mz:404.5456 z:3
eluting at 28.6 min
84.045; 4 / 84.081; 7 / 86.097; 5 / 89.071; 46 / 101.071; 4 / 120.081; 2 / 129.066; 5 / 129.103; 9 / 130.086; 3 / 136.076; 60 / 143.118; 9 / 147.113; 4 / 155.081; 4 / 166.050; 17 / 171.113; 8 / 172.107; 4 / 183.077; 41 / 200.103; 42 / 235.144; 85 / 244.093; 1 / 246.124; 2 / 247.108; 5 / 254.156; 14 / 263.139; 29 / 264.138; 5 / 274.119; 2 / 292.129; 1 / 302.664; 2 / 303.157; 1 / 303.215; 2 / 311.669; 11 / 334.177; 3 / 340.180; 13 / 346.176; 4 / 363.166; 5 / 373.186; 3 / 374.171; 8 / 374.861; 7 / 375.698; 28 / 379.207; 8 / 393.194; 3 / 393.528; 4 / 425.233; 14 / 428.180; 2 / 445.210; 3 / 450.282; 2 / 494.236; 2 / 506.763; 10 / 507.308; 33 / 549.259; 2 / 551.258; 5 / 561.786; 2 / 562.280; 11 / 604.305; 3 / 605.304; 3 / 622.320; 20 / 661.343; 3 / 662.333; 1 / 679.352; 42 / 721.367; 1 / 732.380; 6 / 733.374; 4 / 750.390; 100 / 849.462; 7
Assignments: {"y7": 750.390, "int(YV-CO)": 235.144, "imm Y": 136.076, "b2": 200.103, "y6": 679.352, "b2-NH3": 183.077, "y4": 507.308, "int(YV)": 263.139, "y7 2+": 375.698, "y8 2+": 425.233, "y4 2+": 254.156, "y6 2+": 340.180, "y5 2+": 311.669, "y10-NH3 2+": 562.280, "y9 2+": 506.763, "y1-H2O": 129.103, "int(VA-CO)": 143.118, "int(VA)": 171.113, "y8": 849.462, "imm K-NH3": 84.081, "int(AG)": 129.066, "b3": 363.166, "a2": 172.107, "imm Q-NH3": 84.045, "y1": 147.113, "imm Q": 101.071, "y5-NH3": 605.304, "int(YVA)": 334.177, "b4-NH3": 445.210, "y1-NH3": 130.086, "y3": 450.282, "imm F": 120.081, "y2": 303.215, "int(QY)": 292.129, "int(AGN(deam))": 244.093, "y5-NH3 2+": 303.157, "y6-NH3": 662.333}
Proposed sequence: AQYVAGN(deam)GFRK - 99%
Mods: deamidation on N7
Formula: C54H82N16O16
Precursor mass error: +4.5 ppm
Species: Homo sapiens

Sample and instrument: Origin (species): Homo sapiens. Experimental condition: strain: U2OS; extract: His10-SUMO-2 conjugate purification (denaturing). The protease here was trypsin. Fragmentation was carried out by HCD.